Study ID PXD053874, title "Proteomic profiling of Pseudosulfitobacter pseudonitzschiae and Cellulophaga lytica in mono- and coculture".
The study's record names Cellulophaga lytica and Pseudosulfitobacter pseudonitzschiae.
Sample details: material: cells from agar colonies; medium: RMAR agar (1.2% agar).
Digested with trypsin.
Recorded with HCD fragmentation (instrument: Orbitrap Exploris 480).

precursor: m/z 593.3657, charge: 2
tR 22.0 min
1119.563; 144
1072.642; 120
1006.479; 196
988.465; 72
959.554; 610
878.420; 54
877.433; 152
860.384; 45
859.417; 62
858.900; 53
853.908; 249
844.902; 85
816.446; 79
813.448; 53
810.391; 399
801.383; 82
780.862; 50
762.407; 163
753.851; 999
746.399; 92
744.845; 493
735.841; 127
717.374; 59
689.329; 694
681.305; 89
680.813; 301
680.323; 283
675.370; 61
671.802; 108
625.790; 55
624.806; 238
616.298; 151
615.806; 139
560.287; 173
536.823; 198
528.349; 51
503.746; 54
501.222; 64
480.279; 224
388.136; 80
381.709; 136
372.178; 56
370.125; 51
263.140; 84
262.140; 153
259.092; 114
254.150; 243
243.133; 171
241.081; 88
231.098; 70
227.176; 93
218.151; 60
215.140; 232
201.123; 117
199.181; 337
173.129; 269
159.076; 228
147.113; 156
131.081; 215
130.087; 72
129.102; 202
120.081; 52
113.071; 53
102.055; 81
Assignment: ILGGGELKASLK
Certainty: good
PTMs: none
Calculated monoisotopic mass: 1184.7129 Da
Precursor error: +3.3 ppm
Matched intensity: 20%
Cleavages seen: 3 of 11
Protein: Large ribosomal subunit protein uL15 (rplO, F0RF11)
Protein positions: 115-126
Species: Cellulophaga lytica
Neutral mass: 1184.717 Da
Peak annotations: imm(E) at 102.055; y1-H2O at 129.102; y1-NH3 at 130.087; y1 at 147.113; a2 at 199.181; b2 at 227.176; y10^2 at 480.279; y5-H2O at 528.349; y11^2 at 536.823; y10 at 959.554; y11 at 1072.642
Likely co-fragmented peptide: ASLEEELEDSRKEDK (3+, m/z 593.29): b2 at 159.076; y2 at 262.140; y6 at 762.407; y7 at 877.433; y8 at 1006.479; y9 at 1119.563